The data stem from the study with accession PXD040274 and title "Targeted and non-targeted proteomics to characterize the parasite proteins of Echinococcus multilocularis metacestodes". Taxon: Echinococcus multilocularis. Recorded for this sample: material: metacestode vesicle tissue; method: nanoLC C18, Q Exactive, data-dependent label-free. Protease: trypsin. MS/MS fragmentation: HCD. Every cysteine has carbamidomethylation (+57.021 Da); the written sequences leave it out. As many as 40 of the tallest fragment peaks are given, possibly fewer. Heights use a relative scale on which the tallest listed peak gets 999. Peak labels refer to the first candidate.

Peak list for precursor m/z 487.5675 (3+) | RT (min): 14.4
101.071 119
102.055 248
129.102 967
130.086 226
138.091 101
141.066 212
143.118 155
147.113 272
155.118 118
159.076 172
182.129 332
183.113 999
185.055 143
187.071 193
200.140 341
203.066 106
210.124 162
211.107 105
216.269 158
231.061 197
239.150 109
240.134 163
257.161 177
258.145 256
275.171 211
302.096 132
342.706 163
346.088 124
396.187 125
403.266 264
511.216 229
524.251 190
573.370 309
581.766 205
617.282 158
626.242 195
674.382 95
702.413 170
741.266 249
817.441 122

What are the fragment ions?
147.113 is y1, 275.171 is y2, 138.091 is y2++, 403.266 is y3, 573.370 is y5, 702.413 is y6, 817.441 is y7, 524.251 is y9++, 581.766 is y10++, 617.282 is y11++, 129.102 is y1-H2O, 130.086 is y1-NH3, 257.161 is y2-H2O, 258.145 is y2-NH3, 342.706 is y6-H2O++, 210.124 is b2-H2O, 211.107 is b2-NH3, 396.187 is b4-H2O, 511.216 is b5-H2O, 626.242 is b6-H2O, 741.266 is b7-H2O, 101.071 is a1, 200.140 is a2, 159.076 is internal AD-CO, 187.071 is internal AD, 203.066 is internal DD-CO, 231.061 is internal DD, 302.096 is internal ADD, 346.088 is internal DDD, 102.055 is imm. E

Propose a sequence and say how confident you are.
QVADDDDEGIKQK
Confidence in the match: 99%

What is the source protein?
26S proteasome non ATPase regulatory subunit (EmuJ_000736900, A0A068Y5K8), residues 31 to 43.

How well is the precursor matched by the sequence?
The m/z calculates to 487.5670, so the error is +1.1 ppm.

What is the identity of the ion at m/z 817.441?
m/z 817.441 = y7; the last 7 residues (DEGIKQK), charge 1+.

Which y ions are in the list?
y1, y2, y3, y5, y6, y7, y9, y10 and y11.